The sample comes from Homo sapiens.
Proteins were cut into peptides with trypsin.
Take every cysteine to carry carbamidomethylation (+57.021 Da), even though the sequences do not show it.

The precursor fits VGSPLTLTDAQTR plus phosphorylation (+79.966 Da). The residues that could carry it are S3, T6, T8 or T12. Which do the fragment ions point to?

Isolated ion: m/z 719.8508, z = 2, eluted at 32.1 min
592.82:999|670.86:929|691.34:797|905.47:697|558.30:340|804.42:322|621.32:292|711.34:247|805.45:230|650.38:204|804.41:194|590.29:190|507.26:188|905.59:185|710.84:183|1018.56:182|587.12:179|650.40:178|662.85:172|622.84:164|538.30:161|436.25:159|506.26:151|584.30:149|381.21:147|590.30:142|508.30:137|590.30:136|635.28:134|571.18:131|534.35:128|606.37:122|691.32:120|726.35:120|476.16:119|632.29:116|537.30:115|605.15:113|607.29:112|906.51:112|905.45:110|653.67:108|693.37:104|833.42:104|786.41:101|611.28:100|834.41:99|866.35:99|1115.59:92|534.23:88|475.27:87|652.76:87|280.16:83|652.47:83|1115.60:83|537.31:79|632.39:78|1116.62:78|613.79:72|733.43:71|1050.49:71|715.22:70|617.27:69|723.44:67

ion(s): y10++ at 558.30, y8 at 905.47 and y9 at 1018.56 | fits: S3 | does not fit: T6. S3 accounts for y10++ at 558.30, y6 at 691.34 and y8 at 905.47, which T8 cannot do. y10++ at 558.30, y6 at 691.34 and y8 at 905.47 will fit S3 but will not fit T12. The modification is located at S3, i.e. VGS(ph)PLTLTDAQTR.

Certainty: secure, 99%
Assigned peaks:
436.25	b5-H3PO4
475.27	y4
534.23	b5
537.30	b6-H3PO4
558.30	y10++
590.29	y5
592.82	y11-H3PO4++
617.27	b6-H2O
621.32	y12-H3PO4++
635.28	b6
650.38	b7-H3PO4
670.86	precursor-H3PO4++
691.34	y6
710.84	precursor-H2O++
711.34	precursor-NH3++
786.41	y7-H2O
804.42	y7
905.47	y8
1018.56	y9
1115.60	y10